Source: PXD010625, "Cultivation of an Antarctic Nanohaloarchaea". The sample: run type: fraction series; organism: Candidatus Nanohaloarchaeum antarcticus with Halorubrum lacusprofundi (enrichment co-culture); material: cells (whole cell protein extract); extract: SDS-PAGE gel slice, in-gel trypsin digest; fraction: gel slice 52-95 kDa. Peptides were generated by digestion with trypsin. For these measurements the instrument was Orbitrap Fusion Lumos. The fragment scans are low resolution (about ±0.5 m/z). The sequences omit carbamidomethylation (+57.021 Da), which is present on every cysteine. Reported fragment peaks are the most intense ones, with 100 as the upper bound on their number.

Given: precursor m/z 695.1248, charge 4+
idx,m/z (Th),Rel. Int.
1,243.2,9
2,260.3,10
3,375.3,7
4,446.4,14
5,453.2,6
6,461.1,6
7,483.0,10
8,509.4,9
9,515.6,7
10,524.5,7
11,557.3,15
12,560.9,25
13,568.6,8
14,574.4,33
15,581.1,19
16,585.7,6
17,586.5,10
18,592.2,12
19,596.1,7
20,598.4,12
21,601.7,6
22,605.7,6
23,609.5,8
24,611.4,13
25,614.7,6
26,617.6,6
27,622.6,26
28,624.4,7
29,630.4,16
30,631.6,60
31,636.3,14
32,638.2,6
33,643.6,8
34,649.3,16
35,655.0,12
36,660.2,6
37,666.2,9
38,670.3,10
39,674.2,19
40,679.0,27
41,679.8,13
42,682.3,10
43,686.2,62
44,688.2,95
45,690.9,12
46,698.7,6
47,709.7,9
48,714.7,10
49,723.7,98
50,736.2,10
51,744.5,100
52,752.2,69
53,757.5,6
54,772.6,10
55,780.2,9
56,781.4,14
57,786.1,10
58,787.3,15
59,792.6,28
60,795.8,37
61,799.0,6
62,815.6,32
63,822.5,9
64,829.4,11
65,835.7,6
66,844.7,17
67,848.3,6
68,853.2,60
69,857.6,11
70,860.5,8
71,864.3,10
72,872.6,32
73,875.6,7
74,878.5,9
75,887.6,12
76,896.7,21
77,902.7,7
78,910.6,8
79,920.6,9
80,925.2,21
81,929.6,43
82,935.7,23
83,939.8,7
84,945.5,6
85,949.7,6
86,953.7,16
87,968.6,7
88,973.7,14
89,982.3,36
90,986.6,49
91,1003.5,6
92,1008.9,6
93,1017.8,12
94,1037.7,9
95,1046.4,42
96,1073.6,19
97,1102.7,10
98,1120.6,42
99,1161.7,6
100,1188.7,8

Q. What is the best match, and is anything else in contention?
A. KPAPDSRPVVLTIAGSDSGGGAGIQADLK
P(correct): 0.99

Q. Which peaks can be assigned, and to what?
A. [(744.5, "y7"), (723.7, "b14^2"), (688.2, "b13^2"), (752.2, "b15^2"), (631.6, "b12^2"), (853.2, "b17^2"), (986.6, "y11"), (929.6, "y10"), (1046.4, "b23^2"), (795.8, "b16^2 or y25^3"), (982.3, "b21^2"), (574.4, "y5"), (872.6, "y9"), (815.6, "y8"), (925.2, "b19^2"), (896.7, "b18^2"), (1073.6, "y12"), (581.1, "b11^2"), (953.7, "b20^2"), (557.3, "y5-17"), (446.4, "y4"), (690.9, "precursor-18^4"), (887.6, "b18-18^2"), (1017.8, "b22^2"), (1102.7, "b24^2"), (714.7, "b14-18^2"), (260.3, "y2"), (509.4, "b5"), (243.2, "y2-17"), (920.6, "a9"), (1188.7, "y13"), (524.5, "b10^2"), (375.3, "y3"), (968.6, "y11-18")]

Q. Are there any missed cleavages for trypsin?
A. Missed cleavages: none.

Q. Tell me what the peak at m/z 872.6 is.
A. The peak at m/z 872.6 is the ion y9, which here means the last 9 residues (GAGIQADLK), charge 1+.

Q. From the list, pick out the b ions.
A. b5, b10, b11, b12, b13, b14, b15, b17, b18, b19, b20, b21, b22, b23 and b24.

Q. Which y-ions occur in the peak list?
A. y2, y3, y4, y5, y7, y8, y9, y10, y11, y12 and y13.